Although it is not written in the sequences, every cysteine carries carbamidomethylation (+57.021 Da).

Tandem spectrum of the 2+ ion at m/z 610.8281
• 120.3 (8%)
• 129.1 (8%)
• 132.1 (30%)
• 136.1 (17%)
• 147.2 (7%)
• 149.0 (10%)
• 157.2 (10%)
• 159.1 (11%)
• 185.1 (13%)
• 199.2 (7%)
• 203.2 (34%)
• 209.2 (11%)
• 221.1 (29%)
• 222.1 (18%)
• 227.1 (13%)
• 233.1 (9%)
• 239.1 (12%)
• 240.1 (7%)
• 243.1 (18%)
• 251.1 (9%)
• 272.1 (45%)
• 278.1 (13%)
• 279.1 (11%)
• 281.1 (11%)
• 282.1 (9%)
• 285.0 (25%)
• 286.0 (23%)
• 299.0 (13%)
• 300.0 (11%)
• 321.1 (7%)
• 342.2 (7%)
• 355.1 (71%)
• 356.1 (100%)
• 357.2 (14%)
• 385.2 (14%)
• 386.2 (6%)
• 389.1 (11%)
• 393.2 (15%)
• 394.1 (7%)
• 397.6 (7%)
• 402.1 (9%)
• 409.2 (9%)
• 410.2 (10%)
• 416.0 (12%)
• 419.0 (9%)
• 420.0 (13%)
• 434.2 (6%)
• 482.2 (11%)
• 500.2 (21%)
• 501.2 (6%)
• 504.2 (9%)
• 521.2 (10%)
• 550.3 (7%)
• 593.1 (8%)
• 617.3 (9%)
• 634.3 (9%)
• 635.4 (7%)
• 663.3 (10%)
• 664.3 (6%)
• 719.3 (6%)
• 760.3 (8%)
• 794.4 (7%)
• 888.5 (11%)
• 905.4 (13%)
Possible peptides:
1. TGLIDYNQLAL, probability 99%
Modified residues: none
Calculated monoisotopic mass: 1219.6449 Da
Share of listed intensity explained: 26%
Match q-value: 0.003
Species: Homo sapiens
Measured neutral mass: 1219.642 Da
Peptide ends: one end was not made by the enzyme
Peak annotations: 132.1 is y(1), 136.1 is immonium Y, 159.1 is b(2), 185.1 is y(2)-H2O, 203.2 is y(2), 272.1 is b(3), 385.2 is b(4), 482.2 is b(5)-H2O, 500.2 is b(5), 501.2 is b(5) iso1, 663.3 is b(6), 760.3 is b(7)-NH3, 888.5 is b(8)-NH3, 905.4 is b(8)

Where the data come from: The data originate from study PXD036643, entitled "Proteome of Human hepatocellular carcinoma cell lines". Source species: Homo sapiens. Sample conditions: run type: fraction series; strain: HCCLM3; material: cultured cells; health: hepatocellular carcinoma; medium: DMEM with 10% fetal bovine serum; extract: whole-cell lysate tryptic peptides, high-pH reversed-phase fractionated; fraction: 4. Protease for the digest: trypsin. The measurements used Q Exactive HF as the mass spectrometer and HCD for fragmentation. MS2 resolution: low (0.5 m/z tolerance).